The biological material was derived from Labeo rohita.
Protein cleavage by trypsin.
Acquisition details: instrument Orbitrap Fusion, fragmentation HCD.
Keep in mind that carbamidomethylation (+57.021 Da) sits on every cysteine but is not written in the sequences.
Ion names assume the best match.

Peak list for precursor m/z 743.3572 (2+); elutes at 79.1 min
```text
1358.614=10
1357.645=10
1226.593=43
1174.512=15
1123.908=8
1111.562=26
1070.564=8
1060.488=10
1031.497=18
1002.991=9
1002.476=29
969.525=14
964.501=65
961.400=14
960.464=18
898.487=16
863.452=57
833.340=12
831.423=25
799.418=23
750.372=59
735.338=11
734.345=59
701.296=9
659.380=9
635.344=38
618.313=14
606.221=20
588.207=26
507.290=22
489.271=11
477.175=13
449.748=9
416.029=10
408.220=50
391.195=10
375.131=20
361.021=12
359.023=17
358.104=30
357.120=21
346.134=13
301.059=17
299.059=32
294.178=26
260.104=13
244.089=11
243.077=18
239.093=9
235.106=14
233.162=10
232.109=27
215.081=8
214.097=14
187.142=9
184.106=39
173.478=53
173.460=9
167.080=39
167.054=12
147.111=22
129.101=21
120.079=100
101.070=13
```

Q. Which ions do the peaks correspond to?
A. 101.07 a1, 120.08 Imm-F, 129.10 y1-H2O, 147.11 y1, 232.11 a2, 243.08 b2-NH3, 244.09 internal DQ, 260.10 b2, 294.18 y2, 357.12 b3-H2O, 358.10 b3-NH3, 375.13 b3, 391.20 y3-NH3, 408.22 y3, 507.29 y4, 606.22 b5-NH3, 618.31 y5-NH3, 635.34 y5, 734.35 precursor-H2O^2, 750.37 y6, 833.34 b7-H2O, 863.45 y7, 961.40 b8-H2O, 964.50 y8, 1111.56 y9, 1174.51 b10-H2O, 1226.59 y10, 1357.65 y11

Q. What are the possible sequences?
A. QMDFTLDQVNFK [99%]

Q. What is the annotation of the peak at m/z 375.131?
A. m/z 375.131 represents b3, namely the first 3 residues (QMD), charge 1+.

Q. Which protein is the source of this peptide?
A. alpha-glucosidase (ROHU_027176, A0A498MAV4), residues 1245 to 1256; number of other genes with the same peptide: 5.

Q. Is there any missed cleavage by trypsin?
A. Zero.

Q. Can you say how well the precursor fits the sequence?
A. We calculate m/z 743.3558, so the error is +1.9 ppm.